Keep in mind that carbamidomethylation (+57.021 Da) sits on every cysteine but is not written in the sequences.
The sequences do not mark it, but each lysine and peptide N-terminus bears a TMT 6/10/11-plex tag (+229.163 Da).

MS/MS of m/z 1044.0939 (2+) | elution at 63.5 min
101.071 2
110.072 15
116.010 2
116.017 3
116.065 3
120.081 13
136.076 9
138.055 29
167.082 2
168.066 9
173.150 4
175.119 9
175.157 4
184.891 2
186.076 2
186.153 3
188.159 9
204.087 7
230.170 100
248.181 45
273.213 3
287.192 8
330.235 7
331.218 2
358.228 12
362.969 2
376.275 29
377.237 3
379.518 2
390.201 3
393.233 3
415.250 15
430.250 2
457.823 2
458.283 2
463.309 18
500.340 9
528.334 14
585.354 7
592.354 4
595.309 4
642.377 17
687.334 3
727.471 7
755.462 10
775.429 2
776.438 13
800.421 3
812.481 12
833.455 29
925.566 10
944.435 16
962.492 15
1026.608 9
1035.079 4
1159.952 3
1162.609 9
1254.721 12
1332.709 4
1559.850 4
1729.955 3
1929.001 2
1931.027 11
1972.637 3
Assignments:
376.275: y1 +K
463.309: y2 +S
592.354: y3 +E
776.438: y5 +PS
833.455: y6 +G
962.492: y7 +E
1162.609: y9 +TV
1332.709: y11 +GI
1559.850: y14 +GGL
1729.955: y16 +GI
287.192: b1 +G
358.228: b2 +A
415.250: b3 +G
528.334: b4 +I
585.354: b5 +G
642.377: b6 +G
755.462: b7 +L
812.481: b8 +G
925.566: b9 +I
1026.608: b10 +T
1254.721: b12 +VE
330.235: a2
500.340: a4
727.471: a7
1035.079: prec-H2O++
230.170: whole tag
Possible peptides: {"GAGIGGLGITVEGPSESK": 0.99}
Chemical formula: C85[13C]8H157N21[15N]2O30 | Calculated monoisotopic mass: 2086.1676 Da | Error: +2.7 ppm | Bonds covered: 16 of 17 | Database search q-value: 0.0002 | Protein match: Filamin B (FLNB, A0A669C9V6) | Residues: 1334-1351 | Neutral mass: 2086.173 Da

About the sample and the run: The material is from Oreochromis niloticus niloticus. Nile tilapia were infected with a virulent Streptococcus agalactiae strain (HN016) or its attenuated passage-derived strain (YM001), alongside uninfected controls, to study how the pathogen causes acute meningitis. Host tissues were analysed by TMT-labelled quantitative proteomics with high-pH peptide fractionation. Sample conditions: fraction: 10. The protein sample was treated with trypsin for digestion. The instrument in this experiment was Q Exactive; ions were fragmented by HCD.